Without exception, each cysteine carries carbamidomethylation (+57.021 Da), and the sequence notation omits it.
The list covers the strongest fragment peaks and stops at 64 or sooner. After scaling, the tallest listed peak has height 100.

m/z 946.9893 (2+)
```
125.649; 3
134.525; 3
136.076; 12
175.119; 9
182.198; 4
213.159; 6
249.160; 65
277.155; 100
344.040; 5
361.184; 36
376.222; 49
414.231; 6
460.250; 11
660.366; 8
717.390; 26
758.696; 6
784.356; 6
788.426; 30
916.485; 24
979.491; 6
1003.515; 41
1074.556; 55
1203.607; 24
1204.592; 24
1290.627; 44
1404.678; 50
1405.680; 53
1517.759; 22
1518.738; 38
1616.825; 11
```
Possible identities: {"YIVLNSQ[+0.9840]ASQAGSLVGER": "99%"}
Modified residues: deamidation on Q7 | Calculated mass: 1891.9640 Da | Mass error: +0.0 ppm | Explained intensity: 87% | Cleavages seen: 14 of 17 | Protein: B-cell CLL/lymphoma 6 member B protein (BCL6B, Q8N143) | Taxon: Homo sapiens | Order not shown by the fragments: Y1-I2, S13-L14, G16-E17
Fragment annotation: 175.119 -> y1, 361.184 -> y3, 460.250 -> y4, 660.366 -> y6, 717.390 -> y7, 788.426 -> y8, 916.485 -> y9, 1003.515 -> y10, 1074.556 -> y11, 1203.607 -> y12, 1290.627 -> y13, 1404.678 -> y14, 1517.759 -> y15, 1616.825 -> y16, 277.155 -> b2, 376.222 -> b3, 249.160 -> a2, 213.159 -> IV internal, 136.076 -> immonium Y, 1405.680 -> y14 iso1

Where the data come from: The sample was prepared from Homo sapiens. Cleaved with trypsin. Fragment ions were generated by HCD.